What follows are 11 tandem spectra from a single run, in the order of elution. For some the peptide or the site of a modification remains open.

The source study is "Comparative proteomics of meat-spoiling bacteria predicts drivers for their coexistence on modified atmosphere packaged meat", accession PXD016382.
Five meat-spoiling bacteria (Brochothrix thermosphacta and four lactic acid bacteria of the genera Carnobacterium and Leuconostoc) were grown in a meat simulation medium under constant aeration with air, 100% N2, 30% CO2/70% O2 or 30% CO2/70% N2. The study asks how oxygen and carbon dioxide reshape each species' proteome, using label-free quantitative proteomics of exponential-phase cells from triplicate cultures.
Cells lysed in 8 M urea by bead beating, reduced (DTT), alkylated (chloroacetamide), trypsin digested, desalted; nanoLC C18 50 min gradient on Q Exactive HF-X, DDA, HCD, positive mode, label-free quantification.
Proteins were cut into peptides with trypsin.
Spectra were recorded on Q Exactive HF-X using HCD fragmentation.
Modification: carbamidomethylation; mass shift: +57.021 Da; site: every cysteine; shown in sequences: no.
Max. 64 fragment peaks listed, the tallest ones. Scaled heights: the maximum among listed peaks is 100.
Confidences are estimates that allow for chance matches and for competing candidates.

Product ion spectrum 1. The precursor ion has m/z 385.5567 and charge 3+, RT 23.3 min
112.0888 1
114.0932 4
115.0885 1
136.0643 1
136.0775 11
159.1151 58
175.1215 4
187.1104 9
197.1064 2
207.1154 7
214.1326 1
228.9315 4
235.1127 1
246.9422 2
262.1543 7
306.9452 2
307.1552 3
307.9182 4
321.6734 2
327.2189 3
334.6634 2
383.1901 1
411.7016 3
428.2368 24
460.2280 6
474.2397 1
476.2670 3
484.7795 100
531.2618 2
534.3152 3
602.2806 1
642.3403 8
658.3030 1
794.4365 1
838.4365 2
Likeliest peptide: SVIGRPQNQR
Estimated probability: 0.99
Order not fixed by the main ion series: G4-R5, P6-Q9
Fragment matches:
112.0888	Imm-R-17
159.1151	a2
175.1215	y1
187.1104	b2
214.1326	GR internal
321.6734	y5(2+)
327.2189	IGR internal
428.2368	y7(2+)
476.2670	y8-17(2+)
484.7795	y8(2+)
534.3152	y9(2+)
642.3403	y5
838.4365	y7-17

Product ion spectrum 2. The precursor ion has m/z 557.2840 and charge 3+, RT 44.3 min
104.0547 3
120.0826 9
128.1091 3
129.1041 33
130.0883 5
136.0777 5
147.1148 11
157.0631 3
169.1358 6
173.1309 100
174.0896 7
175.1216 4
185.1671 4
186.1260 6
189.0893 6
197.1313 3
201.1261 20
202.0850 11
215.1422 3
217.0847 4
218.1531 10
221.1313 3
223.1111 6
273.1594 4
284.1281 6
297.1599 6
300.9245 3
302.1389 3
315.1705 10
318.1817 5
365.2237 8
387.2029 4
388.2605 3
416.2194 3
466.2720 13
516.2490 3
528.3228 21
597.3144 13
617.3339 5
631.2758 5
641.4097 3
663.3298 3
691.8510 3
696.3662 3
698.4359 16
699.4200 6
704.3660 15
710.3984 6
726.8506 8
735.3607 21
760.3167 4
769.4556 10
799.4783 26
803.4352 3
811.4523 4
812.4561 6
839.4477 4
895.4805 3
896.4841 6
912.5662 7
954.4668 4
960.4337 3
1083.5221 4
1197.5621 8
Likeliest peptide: SLSGKNEDELMTFAK
Estimated probability: 0.99
Order not fixed by the main ion series: S1-L2
Fragment matches:
104.0547	Imm-M
120.0826	Imm-F
129.1041	y1-18
130.0883	y1-17
147.1148	y1
173.1309	a2
186.1260	GK internal
201.1261	b2
218.1531	y2
273.1594	SGK internal
365.2237	y3
387.2029	SGKN internal
466.2720	y4
597.3144	y5
663.3298	y11(2+)
691.8510	y12(2+)
710.3984	y6
726.8506	b13(2+)
735.3607	y13(2+)
839.4477	y7
954.4668	y8
960.4337	b9
1083.5221	y9
1197.5621	y10

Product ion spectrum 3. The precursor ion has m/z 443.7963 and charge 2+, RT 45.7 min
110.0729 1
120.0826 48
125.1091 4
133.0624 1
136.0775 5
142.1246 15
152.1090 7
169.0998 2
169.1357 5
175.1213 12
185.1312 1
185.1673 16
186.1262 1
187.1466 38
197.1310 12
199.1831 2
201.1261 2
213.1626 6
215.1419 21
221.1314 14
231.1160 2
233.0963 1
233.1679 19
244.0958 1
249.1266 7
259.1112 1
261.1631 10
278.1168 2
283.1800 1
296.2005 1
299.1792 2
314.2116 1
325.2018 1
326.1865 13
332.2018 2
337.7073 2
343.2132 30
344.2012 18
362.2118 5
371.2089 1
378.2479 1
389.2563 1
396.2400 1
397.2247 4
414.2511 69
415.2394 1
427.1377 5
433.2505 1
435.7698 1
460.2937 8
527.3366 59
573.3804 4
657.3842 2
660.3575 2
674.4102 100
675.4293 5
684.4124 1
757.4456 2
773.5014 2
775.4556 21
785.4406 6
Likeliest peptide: LVTIATLR
Estimated probability: 0.99
Order not fixed by the main ion series: T6-L7
Fragment matches:
175.1213	y1
185.1673	a2
213.1626	b2
296.2005	b3-18
314.2116	b3
378.2479	y7-18(2+)
389.2563	y3
460.2937	y4
573.3804	y5
773.5014	y7
Probably mixed in: LTFLAPAR/2 at m/z 444.78, with b2 215.1419, y3 343.2132, b3 362.2118, y4 414.2511, y5 527.3366, y6 674.4102, y7 775.4556

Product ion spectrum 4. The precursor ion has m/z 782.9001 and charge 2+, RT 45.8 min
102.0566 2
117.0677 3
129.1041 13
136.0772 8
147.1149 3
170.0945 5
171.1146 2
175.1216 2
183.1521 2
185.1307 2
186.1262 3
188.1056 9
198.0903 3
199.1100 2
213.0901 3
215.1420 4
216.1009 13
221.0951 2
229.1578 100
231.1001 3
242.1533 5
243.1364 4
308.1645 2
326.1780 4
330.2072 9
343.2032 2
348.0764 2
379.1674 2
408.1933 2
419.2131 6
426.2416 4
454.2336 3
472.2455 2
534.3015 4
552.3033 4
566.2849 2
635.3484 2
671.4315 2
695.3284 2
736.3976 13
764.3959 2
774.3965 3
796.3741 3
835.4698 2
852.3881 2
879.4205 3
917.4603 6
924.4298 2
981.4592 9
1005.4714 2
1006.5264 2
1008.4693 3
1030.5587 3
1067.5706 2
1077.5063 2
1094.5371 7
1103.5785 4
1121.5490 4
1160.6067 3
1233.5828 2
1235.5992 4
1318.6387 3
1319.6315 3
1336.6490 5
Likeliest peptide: LEKYTEDELNTPI
Estimated probability: 0.99
Order not fixed by the main ion series: L1-E2, K3-Y4, P12-I13
Fragment matches:
102.0566	Imm-E
136.0772	Imm-Y
171.1146	TP-28 internal
188.1056	NT-28 internal
198.0903	NT-18 internal
199.1100	TP internal
213.0901	TE-18 internal
215.1420	a2
216.1009	NT internal
229.1578	y2
231.1001	TE internal
243.1364	b2
330.2072	y3
426.2416	y4-18
534.3015	b4
635.3484	b5
736.3976	a6
764.3959	b6
774.3965	parent-17(2+)
879.4205	b7
1008.4693	b8
1121.5490	b9
1235.5992	b10
1318.6387	b11-18
1319.6315	b11-17
1336.6490	b11

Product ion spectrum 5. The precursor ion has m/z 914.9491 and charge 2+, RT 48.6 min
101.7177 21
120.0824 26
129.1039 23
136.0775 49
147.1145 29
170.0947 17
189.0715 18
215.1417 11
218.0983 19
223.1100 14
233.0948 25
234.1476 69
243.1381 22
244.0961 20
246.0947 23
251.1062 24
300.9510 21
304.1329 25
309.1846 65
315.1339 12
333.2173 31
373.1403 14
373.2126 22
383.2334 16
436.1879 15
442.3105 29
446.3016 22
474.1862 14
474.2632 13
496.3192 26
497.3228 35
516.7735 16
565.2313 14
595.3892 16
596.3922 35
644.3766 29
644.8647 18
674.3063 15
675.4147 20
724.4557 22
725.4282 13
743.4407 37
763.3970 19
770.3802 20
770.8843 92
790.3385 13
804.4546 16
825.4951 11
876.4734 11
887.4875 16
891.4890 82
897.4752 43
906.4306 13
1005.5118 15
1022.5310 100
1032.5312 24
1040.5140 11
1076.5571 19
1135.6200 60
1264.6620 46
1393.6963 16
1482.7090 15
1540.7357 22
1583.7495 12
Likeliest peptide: YSANEELMSETQLVSK
Estimated probability: 0.99
Order not fixed by the main ion series: Y1-S2, A3-N4, T11-Q12
Fragment matches:
129.1039	y1-18
136.0775	Imm-Y
147.1145	y1
215.1417	EL-28 internal
223.1100	a2
233.0948	b2-18
234.1476	y2
243.1381	EL internal
244.0961	NE internal
251.1062	b2
304.1329	b3-18
315.1339	ANE internal
333.2173	y3
373.1403	NEE internal
436.1879	b4
446.3016	y4
565.2313	b5
675.4147	y6
790.3385	b7-17
804.4546	y7
891.4890	y8
906.4306	parent-17(2+)
1005.5118	y9-17
1022.5310	y9
1135.6200	y10
1264.6620	y11
1393.6963	y12

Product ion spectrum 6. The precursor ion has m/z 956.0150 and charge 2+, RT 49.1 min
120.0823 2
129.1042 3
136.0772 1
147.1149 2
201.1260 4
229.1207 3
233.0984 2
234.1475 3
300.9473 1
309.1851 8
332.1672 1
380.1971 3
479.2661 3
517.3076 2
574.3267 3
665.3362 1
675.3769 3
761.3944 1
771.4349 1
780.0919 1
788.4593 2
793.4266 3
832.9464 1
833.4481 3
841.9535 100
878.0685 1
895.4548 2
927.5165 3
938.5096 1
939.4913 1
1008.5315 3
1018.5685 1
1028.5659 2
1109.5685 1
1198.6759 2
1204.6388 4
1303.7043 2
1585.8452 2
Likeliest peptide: EVPPGQVGEMVITGPSVSK
Estimated probability: 0.99
Order not fixed by the main ion series: E1-V2, P4-Q6, G8-E9, M10-V11, P15-V17
Fragment matches:
129.1042	y1-18
147.1149	y1
201.1260	a2
229.1207	b2
234.1475	y2
380.1971	PPGQ internal
479.2661	PPGQV internal
517.3076	y5
574.3267	y6
675.3769	y7
771.4349	y8-17
788.4593	y8
793.4266	y16(2+)
832.9464	y17-18(2+)
833.4481	y17-17(2+)
841.9535	y17(2+)
1018.5685	y10
1204.6388	y12
1303.7043	y13
1585.8452	y16

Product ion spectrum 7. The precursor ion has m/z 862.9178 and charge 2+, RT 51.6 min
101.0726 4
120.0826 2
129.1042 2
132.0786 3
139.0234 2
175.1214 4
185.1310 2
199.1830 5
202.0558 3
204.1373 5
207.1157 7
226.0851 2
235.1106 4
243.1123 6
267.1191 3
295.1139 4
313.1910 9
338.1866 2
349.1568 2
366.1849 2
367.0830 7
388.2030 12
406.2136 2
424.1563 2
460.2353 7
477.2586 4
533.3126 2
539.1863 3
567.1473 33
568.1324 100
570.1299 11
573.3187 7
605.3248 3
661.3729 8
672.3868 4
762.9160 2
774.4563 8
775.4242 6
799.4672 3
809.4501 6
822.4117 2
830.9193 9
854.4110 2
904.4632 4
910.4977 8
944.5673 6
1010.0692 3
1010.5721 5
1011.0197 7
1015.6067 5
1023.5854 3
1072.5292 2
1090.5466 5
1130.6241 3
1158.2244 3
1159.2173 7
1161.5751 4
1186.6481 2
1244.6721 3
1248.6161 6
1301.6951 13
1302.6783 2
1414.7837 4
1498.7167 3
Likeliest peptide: M[Oxidation]FEDYLTHVIGNNR
Estimated probability: 0.90
Order not fixed by the main ion series: M1-F2, G11-N13
Fragment matches:
120.0826	Imm-F
175.1214	y1
267.1191	a2
295.1139	b2
424.1563	b3
460.2353	y4
539.1863	b4
573.3187	y5
672.3868	y6
809.4501	y7
830.9193	parent-64(2+)
854.4110	parent-17(2+)
910.4977	y8
1023.5854	y9
1186.6481	y10

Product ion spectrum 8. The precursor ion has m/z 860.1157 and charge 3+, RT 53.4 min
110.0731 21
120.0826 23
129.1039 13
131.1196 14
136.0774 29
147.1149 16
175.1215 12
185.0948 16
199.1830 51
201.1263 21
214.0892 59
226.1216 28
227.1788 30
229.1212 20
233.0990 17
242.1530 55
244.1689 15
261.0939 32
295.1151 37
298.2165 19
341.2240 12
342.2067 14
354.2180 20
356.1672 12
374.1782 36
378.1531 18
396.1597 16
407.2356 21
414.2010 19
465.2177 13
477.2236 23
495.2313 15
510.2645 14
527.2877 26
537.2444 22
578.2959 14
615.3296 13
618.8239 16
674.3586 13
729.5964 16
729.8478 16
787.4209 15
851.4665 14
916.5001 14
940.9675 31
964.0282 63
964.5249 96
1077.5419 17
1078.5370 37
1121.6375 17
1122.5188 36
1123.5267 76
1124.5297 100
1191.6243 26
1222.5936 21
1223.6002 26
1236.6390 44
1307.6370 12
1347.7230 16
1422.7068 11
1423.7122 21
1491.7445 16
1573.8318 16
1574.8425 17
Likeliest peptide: EM[Oxidation]VYIPQKPYLFHDTLANNIR
Estimated probability: 0.90
Order not fixed by the main ion series: E1-I5, P6-Q7, P9-F12, D14-I20
Fragment matches:
110.0731	Imm-H
120.0826	Imm-F
136.0774	Imm-Y
175.1215	y1
527.2877	y9(2+)
787.4209	y13(2+)
851.4665	y14(2+)
916.5001	y8
964.0282	y16(2+)
964.5249	y16(2+) 13C
1573.8318	y13
1574.8425	y13 13C

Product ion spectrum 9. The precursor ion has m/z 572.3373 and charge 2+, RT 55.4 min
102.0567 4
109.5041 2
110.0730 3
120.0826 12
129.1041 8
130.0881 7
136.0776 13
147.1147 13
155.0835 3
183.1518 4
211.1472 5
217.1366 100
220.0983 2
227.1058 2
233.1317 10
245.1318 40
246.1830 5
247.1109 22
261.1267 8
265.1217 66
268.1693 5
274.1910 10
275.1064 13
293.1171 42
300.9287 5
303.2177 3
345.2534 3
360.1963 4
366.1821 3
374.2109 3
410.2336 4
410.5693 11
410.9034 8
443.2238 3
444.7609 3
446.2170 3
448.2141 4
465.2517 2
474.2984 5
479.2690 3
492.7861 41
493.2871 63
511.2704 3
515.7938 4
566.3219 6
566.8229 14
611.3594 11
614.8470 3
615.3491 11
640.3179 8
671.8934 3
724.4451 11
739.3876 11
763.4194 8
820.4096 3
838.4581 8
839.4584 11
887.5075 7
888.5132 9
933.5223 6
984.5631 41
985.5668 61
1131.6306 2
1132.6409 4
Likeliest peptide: LPGIFAVGDVR
Estimated probability: 0.65
Other possibilities: IPGIFAVGDVR (0.25)
Fragment matches (top candidate):
120.0826	Imm-F
183.1518	a2
211.1472	b2
268.1693	b3
274.1910	y2
515.7938	y10(2+)
763.4194	y7
933.5223	y9

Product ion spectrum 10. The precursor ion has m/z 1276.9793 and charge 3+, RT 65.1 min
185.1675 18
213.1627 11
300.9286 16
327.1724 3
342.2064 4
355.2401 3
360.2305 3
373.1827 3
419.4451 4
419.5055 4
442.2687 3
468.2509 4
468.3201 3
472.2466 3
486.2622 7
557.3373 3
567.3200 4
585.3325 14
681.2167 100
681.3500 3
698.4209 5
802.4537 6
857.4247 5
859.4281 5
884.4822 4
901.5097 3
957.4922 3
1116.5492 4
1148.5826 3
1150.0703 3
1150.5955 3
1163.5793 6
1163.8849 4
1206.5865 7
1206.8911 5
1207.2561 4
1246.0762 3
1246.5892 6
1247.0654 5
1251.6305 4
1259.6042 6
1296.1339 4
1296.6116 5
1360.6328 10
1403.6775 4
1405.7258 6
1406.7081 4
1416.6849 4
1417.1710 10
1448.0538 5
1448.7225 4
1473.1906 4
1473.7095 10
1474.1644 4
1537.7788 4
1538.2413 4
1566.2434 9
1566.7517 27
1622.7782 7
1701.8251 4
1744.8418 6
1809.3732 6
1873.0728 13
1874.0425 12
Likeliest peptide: VIESGVLGEILEVEMHYDYFRPEVPESVTNYSK
Estimated probability: 0.90
Order not fixed by the main ion series: V1-I2, S4-G5, G8-E9, L11-V13, E14-K33
Fragment matches:
185.1675	a2
213.1627	b2
342.2064	b3
468.2509	b5-18
486.2622	b5
557.3373	a6
567.3200	b6-18
585.3325	b6
698.4209	b7
884.4822	b9
1246.0762	y20(2+)
1416.6849	y23(2+)
1566.2434	y26(2+)
1566.7517	y26(2+) 13C
1622.7782	y27(2+)

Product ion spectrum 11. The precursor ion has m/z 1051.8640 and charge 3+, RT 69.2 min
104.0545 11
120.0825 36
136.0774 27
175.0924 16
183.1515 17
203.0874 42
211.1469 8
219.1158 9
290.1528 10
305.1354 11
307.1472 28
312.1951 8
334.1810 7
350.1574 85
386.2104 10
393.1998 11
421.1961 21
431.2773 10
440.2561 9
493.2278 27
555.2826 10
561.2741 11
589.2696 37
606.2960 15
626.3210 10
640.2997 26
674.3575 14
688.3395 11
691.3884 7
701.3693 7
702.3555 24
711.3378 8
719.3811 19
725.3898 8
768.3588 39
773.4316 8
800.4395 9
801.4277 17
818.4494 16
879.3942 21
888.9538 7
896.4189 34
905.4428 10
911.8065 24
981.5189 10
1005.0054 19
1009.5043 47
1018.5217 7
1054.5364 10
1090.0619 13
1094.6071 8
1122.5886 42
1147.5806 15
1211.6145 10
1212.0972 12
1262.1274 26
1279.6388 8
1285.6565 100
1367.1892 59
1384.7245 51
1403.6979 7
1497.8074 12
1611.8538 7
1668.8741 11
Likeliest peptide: MAFAPITQDAVTMGANAALNFLTEEDRQK
Estimated probability: 0.90
Order not fixed by the main ion series: M1-A2, P5-I6, T12-M13, G14-L19, N20-F21, T23-D26, R27-K29
Fragment matches:
104.0545	Imm-M
120.0825	Imm-F
175.0924	a2
203.0874	b2
290.1528	AFA internal
312.1951	PIT internal
350.1574	b3
393.1998	a4
421.1961	b4
431.2773	y3
440.2561	PITQ internal
555.2826	PITQD internal
626.3210	PITQDA internal
888.9538	y16(2+)
905.4428	y7
1005.0054	y18(2+)
1018.5217	y8
1054.5364	y19(2+)
1090.0619	y20(2+)
1147.5806	y21(2+)
1211.6145	y22(2+)
1262.1274	y23(2+)
1279.6388	y10
1367.1892	y25(2+)
Probably mixed in: IGYTGNLVYLIQGAFWCK/2 at m/z 1052.06, with y2 307.1472, b3 334.1810, y3 493.2278, b6 606.2960, y4 640.2997, y5 711.3378, b7 719.3811, y6 768.3588, b8 818.4494, y7 896.4189, b9 981.5189, y8 1009.5043, b10 1094.6071, y9 1122.5886, y10 1285.6565, y11 1384.7245, y12 1497.8074, y13 1611.8538, y14 1668.8741